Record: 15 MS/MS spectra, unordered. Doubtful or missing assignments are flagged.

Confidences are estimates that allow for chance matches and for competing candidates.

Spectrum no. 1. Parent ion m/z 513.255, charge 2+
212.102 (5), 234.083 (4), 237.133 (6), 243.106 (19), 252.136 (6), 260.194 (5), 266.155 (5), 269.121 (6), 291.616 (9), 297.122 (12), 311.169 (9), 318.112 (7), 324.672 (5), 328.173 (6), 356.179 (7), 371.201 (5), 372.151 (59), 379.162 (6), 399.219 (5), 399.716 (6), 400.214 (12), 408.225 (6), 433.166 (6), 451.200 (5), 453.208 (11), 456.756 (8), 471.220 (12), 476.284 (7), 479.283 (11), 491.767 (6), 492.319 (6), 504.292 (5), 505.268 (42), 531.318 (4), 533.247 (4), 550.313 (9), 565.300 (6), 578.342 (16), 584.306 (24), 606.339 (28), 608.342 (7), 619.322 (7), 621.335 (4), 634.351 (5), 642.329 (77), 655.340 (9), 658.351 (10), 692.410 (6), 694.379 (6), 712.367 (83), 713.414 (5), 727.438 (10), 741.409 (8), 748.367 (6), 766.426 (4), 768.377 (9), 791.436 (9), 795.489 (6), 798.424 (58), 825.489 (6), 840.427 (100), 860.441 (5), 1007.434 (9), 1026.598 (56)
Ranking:
1. GQGAGALVHSE (prob. 99%)
Modifications: none | Calculated monoisotopic mass: 1024.4938 Da | Explained intensity: 37%
Peaks accounted for: 243.11: b3 | 297.12: b4-NH3 | 328.17: y6++ | 372.15: y3 | 453.21: y4-H2O | 471.22: y4 | 584.31: y5 | 655.34: y6 | 712.37: y7 | 840.43: y9 | 860.44: b10-H2O

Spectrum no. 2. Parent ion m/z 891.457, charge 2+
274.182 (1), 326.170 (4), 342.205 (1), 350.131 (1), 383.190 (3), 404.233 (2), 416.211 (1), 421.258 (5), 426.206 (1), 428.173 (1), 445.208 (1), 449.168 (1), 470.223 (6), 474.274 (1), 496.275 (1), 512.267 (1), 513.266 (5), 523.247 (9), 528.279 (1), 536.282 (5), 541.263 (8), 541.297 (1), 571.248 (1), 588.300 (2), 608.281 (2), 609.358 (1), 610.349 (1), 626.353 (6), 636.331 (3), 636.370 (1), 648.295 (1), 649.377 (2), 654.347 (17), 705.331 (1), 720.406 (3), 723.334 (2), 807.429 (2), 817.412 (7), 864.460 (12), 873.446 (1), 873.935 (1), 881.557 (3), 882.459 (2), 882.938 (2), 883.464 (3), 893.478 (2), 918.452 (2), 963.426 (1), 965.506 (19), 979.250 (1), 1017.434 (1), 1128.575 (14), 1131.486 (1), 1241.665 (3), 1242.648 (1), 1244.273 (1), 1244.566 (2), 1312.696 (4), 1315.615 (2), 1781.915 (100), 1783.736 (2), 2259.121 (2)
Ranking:
1. PLDGSALYTGSALDFVR (prob. 99%)
Modifications: none | Calculated monoisotopic mass: 1780.8996 Da | Explained intensity: 83%
Peaks accounted for: 326.17: b3 | 383.19: b4 | 404.23: y3-NH3 | 421.26: y3 | 470.22: b5 | 513.27: a6 | 523.25: b6-H2O | 536.28: y4 | 541.26: b6 | 626.35: a7 | 636.33: b7-H2O | 649.38: y5 | 654.35: b7 | 720.41: y6 | 807.43: y7 | 817.41: b8 | 864.46: y8 | 882.46: prec-H2O++ | 882.94: prec-NH3++ | 918.45: b9 | 965.51: y9 | 1128.58: y10 | 1241.67: y11 | 1312.70: y12 | 1781.92: prec

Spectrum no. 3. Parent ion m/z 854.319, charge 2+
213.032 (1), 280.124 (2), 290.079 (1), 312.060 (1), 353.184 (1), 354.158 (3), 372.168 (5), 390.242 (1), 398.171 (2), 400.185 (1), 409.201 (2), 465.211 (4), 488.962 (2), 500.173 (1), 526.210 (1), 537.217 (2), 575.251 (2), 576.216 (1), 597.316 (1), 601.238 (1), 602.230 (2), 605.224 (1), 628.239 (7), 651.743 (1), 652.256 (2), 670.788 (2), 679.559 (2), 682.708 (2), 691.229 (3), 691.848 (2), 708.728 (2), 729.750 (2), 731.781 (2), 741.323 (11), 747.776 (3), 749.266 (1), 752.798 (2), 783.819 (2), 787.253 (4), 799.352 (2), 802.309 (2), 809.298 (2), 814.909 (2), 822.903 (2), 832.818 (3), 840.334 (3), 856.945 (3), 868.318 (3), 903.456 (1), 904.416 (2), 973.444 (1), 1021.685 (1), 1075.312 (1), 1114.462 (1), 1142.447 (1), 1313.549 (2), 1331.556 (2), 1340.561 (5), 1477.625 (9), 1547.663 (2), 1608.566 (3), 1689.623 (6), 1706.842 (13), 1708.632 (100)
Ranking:
1. VDINC[Carbamidomethyl]EDMEDGTC[Carbamidomethyl]K, carrying a sodium ion in place of a proton (+21.982 Da) at an undetermined site (prob. 25%)
Peaks accounted for: 465.21: y4 | 840.33: y7 | 868.32: b7 | 1608.57: y13

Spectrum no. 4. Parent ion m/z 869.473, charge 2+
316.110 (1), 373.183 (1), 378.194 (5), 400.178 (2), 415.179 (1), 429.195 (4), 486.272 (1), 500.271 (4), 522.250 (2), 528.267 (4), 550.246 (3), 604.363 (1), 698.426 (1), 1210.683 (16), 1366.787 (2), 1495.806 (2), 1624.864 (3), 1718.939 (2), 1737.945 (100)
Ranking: not identified

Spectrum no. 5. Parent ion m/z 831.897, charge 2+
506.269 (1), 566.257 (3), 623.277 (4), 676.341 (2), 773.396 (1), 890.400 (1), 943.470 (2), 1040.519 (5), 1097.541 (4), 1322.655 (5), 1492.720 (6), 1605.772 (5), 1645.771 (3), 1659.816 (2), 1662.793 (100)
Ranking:
1. GP[Oxidation]P[Oxidation]GPQGPP[Oxidation]GPP[Oxidation]GPSFR (prob. 75%)
Peaks accounted for: 506.27: y4 | 566.26: b6 | 623.28: b7 | 676.34: y6 | 773.40: y7 | 890.40: b10 | 943.47: y9 | 1040.52: y10 | 1097.54: y11 | 1322.66: y13 | 1492.72: y15 | 1605.77: y16 | 1662.79: prec

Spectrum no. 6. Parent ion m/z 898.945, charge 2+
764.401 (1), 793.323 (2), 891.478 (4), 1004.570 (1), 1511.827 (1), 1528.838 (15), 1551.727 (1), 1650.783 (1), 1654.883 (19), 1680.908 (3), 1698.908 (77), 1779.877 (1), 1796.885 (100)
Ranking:
1. TS[Phospho]PGRVDLPGSSTTLTK (prob. 80%)
2. T[Phospho]SPGRVDLPGSSTTLTK (prob. 5%)
These differ only in where the modification sits.
Peaks accounted for for the first candidate: 793.32: b7 | 891.48: y9 | 1004.57: y10 | 1511.83: y15-NH3 | 1528.84: y15 | 1650.78: b16 | 1796.89: prec

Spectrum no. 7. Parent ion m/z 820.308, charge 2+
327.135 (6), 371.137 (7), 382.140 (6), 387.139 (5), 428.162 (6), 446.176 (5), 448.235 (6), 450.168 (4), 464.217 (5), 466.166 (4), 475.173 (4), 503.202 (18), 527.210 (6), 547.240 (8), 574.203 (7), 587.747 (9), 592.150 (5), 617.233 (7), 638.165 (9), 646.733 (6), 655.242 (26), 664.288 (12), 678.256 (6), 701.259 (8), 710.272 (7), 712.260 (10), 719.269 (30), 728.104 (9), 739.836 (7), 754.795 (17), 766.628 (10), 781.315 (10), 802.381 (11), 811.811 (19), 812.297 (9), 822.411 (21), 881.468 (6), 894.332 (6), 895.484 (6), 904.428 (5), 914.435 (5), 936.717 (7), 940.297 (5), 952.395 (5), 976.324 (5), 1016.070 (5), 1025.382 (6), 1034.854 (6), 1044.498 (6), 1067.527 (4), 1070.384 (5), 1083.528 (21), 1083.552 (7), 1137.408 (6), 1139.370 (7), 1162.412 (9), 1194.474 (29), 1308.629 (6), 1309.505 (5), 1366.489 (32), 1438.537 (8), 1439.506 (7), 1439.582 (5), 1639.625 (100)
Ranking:
1. MAAGN[Deamidated]GNEDDC[Carbamidomethyl]WNGK (prob. 95%)
Modifications: deamidation on N5 and carbamidomethylation on C11 | Calculated monoisotopic mass: 1638.6039 Da | Explained intensity: 28%
Peaks accounted for: 428.16: b5-H2O | 446.18: b5 | 617.23: b7 | 646.73: y11-NH3++ | 655.24: y11++ | 664.29: y5 | 710.27: y13-H2O++ | 719.27: y13++ | 754.80: y14++ | 811.81: prec-NH3++ | 894.33: y7 | 976.32: b10 | 1137.41: y9 | 1366.49: y12

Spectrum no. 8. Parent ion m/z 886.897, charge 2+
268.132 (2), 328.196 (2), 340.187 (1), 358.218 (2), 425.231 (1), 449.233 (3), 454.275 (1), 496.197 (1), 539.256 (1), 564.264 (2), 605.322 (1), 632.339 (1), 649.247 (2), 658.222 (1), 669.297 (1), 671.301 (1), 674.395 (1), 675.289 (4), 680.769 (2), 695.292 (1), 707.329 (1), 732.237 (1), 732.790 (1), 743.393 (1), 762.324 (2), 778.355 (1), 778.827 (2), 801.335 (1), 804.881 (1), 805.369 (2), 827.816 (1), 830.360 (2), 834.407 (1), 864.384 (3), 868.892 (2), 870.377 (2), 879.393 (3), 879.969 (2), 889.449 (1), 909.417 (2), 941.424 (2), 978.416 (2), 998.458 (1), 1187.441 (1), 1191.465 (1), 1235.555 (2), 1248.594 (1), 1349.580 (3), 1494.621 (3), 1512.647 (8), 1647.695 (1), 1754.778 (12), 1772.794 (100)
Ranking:
1. IFYN[Deamidated]QQNHYDGSTGK (prob. 90%)
Modifications: deamidation on N4 | Calculated monoisotopic mass: 1771.7802 Da | Explained intensity: 66%
Peaks accounted for: 449.23: y5 | 539.26: b4 | 564.26: y6 | 675.29: y12++ | 778.36: b6-NH3 | 830.36: y14++ | 864.38: y8 | 909.42: b7 | 978.42: y9 | 1349.58: y12 | 1494.62: y13-H2O | 1512.65: y13 | 1772.79: prec

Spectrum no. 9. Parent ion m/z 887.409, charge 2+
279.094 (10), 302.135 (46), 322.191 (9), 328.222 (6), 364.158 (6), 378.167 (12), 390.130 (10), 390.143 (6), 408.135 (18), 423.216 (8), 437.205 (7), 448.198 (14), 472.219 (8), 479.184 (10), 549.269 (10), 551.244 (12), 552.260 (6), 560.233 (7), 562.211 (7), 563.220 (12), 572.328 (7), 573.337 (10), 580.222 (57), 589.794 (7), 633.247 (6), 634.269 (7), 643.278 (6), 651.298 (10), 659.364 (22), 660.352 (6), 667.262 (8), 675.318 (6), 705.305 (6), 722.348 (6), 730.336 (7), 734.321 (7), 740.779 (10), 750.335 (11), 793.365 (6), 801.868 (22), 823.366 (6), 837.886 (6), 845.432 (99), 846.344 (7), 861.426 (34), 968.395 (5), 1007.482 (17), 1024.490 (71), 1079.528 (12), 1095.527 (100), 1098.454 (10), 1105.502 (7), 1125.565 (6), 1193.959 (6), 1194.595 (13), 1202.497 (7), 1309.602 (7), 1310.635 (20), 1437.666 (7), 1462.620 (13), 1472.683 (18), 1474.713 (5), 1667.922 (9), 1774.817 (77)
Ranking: unidentified

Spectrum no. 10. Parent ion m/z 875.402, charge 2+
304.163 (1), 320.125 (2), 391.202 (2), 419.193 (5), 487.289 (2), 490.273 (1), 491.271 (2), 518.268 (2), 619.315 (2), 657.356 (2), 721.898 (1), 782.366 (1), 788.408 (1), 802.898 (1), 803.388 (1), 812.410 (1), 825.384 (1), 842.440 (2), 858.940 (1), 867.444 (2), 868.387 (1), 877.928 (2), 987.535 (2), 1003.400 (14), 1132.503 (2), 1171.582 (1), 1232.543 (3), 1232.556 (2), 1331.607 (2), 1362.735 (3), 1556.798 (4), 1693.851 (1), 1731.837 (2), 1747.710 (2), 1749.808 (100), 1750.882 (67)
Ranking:
1. TSMVVTKPEDNEDER (prob. 90%)
Modifications: none | Calculated monoisotopic mass: 1748.7887 Da | Explained intensity: 55%
Peaks accounted for: 304.16: y2 | 320.13: b3 | 391.20: a4 | 419.19: b4 | 490.27: a5 | 518.27: b5 | 619.32: b6 | 1003.40: y8 | 1232.54: y10 | 1331.61: b12 | 1749.81: prec

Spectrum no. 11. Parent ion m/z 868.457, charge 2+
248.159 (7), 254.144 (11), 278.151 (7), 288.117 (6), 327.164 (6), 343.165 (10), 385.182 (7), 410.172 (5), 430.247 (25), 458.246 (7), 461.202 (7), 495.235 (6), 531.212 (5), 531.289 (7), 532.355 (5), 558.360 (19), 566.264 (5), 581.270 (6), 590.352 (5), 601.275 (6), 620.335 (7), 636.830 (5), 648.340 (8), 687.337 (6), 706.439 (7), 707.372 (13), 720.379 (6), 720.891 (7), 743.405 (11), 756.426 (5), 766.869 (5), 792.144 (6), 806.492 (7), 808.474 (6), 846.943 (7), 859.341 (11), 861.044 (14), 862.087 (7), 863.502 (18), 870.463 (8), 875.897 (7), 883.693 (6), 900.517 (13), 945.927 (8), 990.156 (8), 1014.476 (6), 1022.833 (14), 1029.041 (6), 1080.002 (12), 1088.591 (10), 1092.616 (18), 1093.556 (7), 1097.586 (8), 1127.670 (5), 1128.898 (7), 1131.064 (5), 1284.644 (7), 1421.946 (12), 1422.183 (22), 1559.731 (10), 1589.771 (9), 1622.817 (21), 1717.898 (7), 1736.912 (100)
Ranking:
1. ITGWGETQGTFGAGLLK (prob. 90%)
Modifications: none | Calculated monoisotopic mass: 1734.8941 Da | Explained intensity: 19%
Peaks accounted for: 430.25: a4 | 458.25: b4 | 558.36: y6 | 806.49: y8 | 863.50: y9 | 1092.62: y11 | 1589.77: b16 | 1622.82: y16

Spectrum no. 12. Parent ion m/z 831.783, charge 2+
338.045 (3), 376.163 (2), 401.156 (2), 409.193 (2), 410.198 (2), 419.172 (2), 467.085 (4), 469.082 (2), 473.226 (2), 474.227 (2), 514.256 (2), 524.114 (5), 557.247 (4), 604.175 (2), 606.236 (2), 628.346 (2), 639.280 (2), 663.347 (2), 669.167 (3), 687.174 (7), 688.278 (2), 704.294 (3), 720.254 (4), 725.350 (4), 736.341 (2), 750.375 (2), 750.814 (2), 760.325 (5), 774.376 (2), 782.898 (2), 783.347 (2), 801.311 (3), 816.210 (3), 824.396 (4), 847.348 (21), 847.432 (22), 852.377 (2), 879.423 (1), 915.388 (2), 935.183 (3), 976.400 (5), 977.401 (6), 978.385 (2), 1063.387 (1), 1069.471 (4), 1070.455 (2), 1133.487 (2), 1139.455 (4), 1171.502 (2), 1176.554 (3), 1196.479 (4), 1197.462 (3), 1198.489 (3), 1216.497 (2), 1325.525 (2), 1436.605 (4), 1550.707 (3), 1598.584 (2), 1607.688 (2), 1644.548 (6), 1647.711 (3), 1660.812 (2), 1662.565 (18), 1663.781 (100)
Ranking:
1. C[Cysteinyl]DEGYESGFM[Oxidation]MMK (prob. 80%)
Peaks accounted for: 338.05: b2 | 409.19: y3 | 467.09: b3 | 524.11: b4 | 669.17: b5-H2O | 687.17: b5 | 760.33: y6 | 783.35: y7-CH4SO | 816.21: b6 | 847.35: y7 | 976.40: y8 | 977.40: y8 isotope | 1139.46: y9 | 1196.48: y10 | 1325.53: y11 | 1662.57: prec

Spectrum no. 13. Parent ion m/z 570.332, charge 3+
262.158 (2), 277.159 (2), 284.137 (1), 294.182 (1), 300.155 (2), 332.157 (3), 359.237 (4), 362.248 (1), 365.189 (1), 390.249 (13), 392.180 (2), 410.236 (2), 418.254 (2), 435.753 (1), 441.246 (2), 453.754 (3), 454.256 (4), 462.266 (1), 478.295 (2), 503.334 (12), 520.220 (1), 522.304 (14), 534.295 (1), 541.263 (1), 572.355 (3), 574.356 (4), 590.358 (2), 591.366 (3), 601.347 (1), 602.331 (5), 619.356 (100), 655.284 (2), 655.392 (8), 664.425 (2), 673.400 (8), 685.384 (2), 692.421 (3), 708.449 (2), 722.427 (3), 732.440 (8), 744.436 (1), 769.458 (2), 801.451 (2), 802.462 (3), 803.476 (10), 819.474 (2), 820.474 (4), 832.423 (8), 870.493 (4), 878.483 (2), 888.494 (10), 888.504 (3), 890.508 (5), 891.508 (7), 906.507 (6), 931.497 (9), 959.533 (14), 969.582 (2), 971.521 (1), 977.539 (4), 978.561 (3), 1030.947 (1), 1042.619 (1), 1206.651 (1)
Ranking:
1. [Delta:H(2)C(2)]-IHLISTQSAIPYALR (prob. 85%)
Modifications: an acetaldehyde adduct on the N-terminus | Calculated monoisotopic mass: 1707.9672 Da | Explained intensity: 68%
Peaks accounted for: 332.16: internal-PYA | 359.24: y3 | 362.25: a3 | 390.25: b3 | 410.24: b7++ | 453.75: b8++ | 503.33: b4 | 522.30: y4 | 572.36: b5-H2O | 590.36: b5 | 602.33: y5-NH3 | 619.36: y5 | 673.40: b6-H2O | 732.44: y6 | 801.45: b7-H2O | 803.48: y7 | 819.47: b7 | 888.49: b8-H2O | 890.51: y8 | 906.51: b8 | 959.53: b9-H2O | 977.54: b9 | 1206.65: y11

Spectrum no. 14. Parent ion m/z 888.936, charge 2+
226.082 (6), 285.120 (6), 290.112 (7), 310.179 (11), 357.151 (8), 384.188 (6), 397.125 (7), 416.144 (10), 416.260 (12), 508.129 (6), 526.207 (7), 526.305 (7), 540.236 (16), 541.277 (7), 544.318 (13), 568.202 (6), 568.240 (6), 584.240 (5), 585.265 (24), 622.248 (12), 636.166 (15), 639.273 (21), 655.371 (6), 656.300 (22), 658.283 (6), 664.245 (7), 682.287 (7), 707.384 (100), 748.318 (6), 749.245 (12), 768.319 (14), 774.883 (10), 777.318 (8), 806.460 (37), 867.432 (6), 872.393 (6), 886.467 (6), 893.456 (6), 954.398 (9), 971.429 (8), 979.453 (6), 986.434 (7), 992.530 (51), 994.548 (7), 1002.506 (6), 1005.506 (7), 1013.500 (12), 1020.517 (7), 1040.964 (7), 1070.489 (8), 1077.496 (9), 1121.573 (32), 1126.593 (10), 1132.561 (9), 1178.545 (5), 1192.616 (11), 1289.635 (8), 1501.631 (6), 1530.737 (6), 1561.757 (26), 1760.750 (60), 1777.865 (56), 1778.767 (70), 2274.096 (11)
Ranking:
1. N[Deamidated]LQNNAEWVYQGAIR (prob. 90%)
Modifications: deamidation on N1 | Calculated monoisotopic mass: 1775.8591 Da | Explained intensity: 43%
Peaks accounted for: 357.15: internal-QNN | 416.26: y4 | 544.32: y5 | 568.24: b5-NH3 | 585.27: b5 | 639.27: b6-NH3 | 656.30: b6 | 707.38: y6 | 768.32: b7-NH3 | 774.88: y13++ | 806.46: y7 | 954.40: b8-NH3 | 971.43: b8 | 992.53: y8 | 1070.49: b9 | 1121.57: y9 | 1192.62: y10 | 1289.64: y11-NH3 | 1530.74: y13-H2O

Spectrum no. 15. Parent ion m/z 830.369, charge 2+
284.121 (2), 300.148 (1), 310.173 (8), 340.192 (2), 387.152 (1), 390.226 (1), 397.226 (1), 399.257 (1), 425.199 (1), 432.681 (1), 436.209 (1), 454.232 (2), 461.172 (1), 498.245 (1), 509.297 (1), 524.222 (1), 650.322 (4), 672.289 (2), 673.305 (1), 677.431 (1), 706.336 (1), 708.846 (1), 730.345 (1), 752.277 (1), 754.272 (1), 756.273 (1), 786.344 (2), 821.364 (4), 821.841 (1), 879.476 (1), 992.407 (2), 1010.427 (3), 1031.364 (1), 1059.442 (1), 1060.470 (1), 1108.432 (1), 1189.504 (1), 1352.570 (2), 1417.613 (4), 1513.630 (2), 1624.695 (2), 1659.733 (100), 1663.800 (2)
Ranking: none found

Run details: Species sampled: Homo sapiens. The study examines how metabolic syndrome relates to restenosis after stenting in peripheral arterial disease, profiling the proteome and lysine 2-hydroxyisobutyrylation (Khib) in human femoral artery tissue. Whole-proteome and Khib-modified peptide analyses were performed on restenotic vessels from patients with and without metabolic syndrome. Digestion was done with trypsin. The data come from timsTOF Pro. Charge deconvolution was applied to those fragments whose charge was readable.